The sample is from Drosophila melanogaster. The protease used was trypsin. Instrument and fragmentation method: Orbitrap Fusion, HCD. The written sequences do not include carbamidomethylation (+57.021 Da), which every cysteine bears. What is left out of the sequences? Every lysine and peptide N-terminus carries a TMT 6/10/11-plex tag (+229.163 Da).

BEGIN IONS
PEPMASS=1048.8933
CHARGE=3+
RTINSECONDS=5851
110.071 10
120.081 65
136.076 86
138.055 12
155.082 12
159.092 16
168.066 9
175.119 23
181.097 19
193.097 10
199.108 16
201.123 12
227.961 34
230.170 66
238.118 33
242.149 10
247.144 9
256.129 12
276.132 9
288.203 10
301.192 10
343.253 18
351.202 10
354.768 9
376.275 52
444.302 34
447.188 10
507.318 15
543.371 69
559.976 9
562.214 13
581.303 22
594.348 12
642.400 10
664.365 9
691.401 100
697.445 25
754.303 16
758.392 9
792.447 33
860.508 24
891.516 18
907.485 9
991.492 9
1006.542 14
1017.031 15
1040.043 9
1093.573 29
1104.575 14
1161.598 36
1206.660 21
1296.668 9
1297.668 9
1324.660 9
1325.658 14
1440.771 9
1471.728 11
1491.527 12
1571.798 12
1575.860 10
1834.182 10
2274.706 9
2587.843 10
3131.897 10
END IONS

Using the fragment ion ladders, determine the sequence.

With m/z 1048.8933 and charge 3+, the precursor has a neutral mass of 3143.658 Da.

Starting from water plus a proton (19.018), the y series reads from the C-terminus:
y1 376.275: +357.257 = K(+229.16)
y2 507.318: +131.043 = M
y3 594.348: +87.030 = S
y4 691.401: +97.053 = P
y5 792.447: +101.046 = T
y6 891.516: +99.069 = V
y7 1006.542: +115.026 = D
y8 1093.573: +87.031 = S
y9 1206.660: +113.087 = L/I
Subtracting the last y ion from MH+: 1938.01 = a gap, not read here

Series: b; read from: N-terminus; start: a proton (1.007):
b1 343.253: +342.246 = L/I with the terminal +229.16
b2 444.302: +101.049 = T
b3 543.371: +99.069 = V
b5 697.445: +154.074 = a gap that may be G + P (this step gives no order)
b6 860.508: +163.063 = Y
b8 1104.575: +244.067 = a gap that may be D + E (this step gives no order)
b9 1161.598: +57.023 = G
b10 1324.660: +163.062 = Y
b11 1471.728: +147.068 = F

b 1471.728 plus y 1206.660 differs from the neutral mass plus two protons by 467.28 = a gap, not read here

Sequence with mass gaps: LTV<gap 154.074>Y<gap 244.067>GYF<gap 467.28>LSDVTPSMK. L is written for L/I.

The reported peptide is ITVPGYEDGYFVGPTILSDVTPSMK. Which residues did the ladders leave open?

Gap 154.074 -> PG (154.074)
Gap 244.067 -> ED (244.070)
Gap 467.28 -> VGPTI (467.274)
Peptide mass: 3143.651 Da (calculated).

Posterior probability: 0.99
Marked peaks: 120.081 immonium F | 136.076 immonium Y | 155.082 PG internal | 181.097 PT-H2O internal | 199.108 PT internal | 201.123 TV internal | 230.170 tag ion | 238.118 GPT-H2O internal | 247.144 FV internal | 256.129 GPT internal | 343.253 b1 | 376.275 y1 | 444.302 b2 | 447.188 PGYE internal | 507.318 y2 | 543.371 b3 | 562.214 PGYED internal | 594.348 y3 | 691.401 y4 | 697.445 b5 | 792.447 y5 | 860.508 b6 | 891.516 y6 | 1006.542 y7 | 1093.573 y8 | 1104.575 b8 | 1161.598 b9 | 1206.660 y9 | 1296.668 a10 | 1297.668 a10 M+1 | 1324.660 b10 | 1325.658 b10 M+1 | 1471.728 b11